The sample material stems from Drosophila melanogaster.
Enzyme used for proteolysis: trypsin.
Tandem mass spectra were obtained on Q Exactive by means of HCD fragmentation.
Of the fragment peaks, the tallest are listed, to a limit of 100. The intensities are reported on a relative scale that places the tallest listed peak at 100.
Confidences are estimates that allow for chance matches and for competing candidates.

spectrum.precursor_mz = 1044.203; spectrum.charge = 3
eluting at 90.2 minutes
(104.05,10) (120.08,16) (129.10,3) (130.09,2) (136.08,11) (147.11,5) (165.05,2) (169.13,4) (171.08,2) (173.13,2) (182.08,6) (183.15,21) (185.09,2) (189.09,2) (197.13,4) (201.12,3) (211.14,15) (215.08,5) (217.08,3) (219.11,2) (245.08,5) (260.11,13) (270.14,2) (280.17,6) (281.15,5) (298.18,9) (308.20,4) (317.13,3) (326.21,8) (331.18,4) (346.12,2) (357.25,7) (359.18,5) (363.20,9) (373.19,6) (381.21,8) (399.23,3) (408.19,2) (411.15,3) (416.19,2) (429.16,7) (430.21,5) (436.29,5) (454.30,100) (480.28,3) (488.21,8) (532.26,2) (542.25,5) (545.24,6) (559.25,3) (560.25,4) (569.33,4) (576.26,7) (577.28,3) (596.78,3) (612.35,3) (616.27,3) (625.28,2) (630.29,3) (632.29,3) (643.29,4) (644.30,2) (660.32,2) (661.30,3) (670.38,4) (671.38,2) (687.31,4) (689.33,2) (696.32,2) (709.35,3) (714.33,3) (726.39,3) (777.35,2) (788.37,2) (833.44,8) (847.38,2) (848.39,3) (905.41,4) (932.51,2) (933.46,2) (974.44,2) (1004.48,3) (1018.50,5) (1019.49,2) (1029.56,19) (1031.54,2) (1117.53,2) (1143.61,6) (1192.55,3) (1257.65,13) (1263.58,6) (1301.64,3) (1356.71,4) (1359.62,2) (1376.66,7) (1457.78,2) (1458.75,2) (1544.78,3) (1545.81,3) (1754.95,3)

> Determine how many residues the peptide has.
Its length is 30 residues.

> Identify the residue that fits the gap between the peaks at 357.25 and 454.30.
Gap of 97.05 observed, consistent with residue mass 97.05 for proline (P).

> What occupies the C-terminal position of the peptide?
K, lysine.

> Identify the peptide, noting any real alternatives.
GAMVGPFQDAAFALPISTVNNPVYTDPPIK - high, 99%

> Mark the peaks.
imm. M = 104.05 | imm. F = 120.08 | y1-H2O = 129.10 | y1-NH3 = 130.09 | imm. Y = 136.08 | y1 = 147.11 | int(PV-CO) = 169.13 | int(ST-H2O) = 171.08 | int(IS-CO) = 173.13 | int(LP-CO) = 183.15 | int(ST) = 189.09 | int(PV) = 197.13 | int(IS) = 201.12 | int(LP) = 211.14 | int(TD) = 217.08 | int(AF) = 219.11 | b3 = 260.11 | int(PIS-H2O) = 280.17 | int(PIS) = 298.18 | int(PPI) = 308.20 | a4 = 331.18 | y3 = 357.25 | b4 = 359.18 | int(PFQ) = 373.19 | int(PIST) = 399.23 | b5 = 416.19 | int(GPFQ) = 430.21 | y4-H2O = 436.29 | y4 = 454.30 | int(PFQD) = 488.21 | int(PFQDA) = 559.25 | y5 = 569.33 | int(PVYTD) = 576.26 | int(PFQDAA) = 630.29 | b7 = 660.32 | b8 = 788.37 | y7 = 833.44 | y8 = 932.51 | b10 = 974.44 | y9 = 1029.56 | y10 = 1143.61 | b12 = 1192.55 | y11 = 1257.65 | b13 = 1263.58 | y12 = 1356.71 | b14 = 1376.66 | y14 = 1544.78